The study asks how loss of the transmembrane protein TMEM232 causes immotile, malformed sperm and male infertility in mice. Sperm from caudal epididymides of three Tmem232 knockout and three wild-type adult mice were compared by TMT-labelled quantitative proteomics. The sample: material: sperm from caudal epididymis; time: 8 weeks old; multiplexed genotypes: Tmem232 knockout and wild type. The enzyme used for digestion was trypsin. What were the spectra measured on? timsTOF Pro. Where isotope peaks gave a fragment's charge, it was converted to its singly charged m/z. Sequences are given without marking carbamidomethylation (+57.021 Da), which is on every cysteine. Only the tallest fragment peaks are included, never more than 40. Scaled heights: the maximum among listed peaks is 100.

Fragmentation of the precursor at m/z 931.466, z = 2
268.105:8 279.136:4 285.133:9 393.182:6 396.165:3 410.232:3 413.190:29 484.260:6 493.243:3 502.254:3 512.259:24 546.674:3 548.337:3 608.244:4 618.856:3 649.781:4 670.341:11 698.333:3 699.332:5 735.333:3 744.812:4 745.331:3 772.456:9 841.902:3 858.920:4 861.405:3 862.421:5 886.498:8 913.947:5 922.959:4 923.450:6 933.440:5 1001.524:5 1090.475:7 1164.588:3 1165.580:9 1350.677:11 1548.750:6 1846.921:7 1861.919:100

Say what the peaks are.
parent (1861.919) | b3 (413.190) | b4 (512.259) | y11 (1350.677) | a5 (670.341) | b2 (285.133) | y7 (772.456) | y8 (886.498) | b8 (1090.475) | y9 (1001.524) | b10-NH3++ (649.781) | parent-NH3++ (922.959) | y10 (1164.588) | b5 (698.333) | b3-NH3 (396.165) | b6 (861.405)

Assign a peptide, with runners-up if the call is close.
  FHQVWYDNPQSISLK (99%)

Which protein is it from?
Di-N-acetylchitobiase (Ctbs, Q8R242), residues 309 to 323.

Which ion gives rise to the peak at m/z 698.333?
The ion b5 gives the peak at m/z 698.333; it corresponds to the first 5 residues (FHQVW), charge 1+.

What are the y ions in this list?
y7, y8, y9, y10 and y11.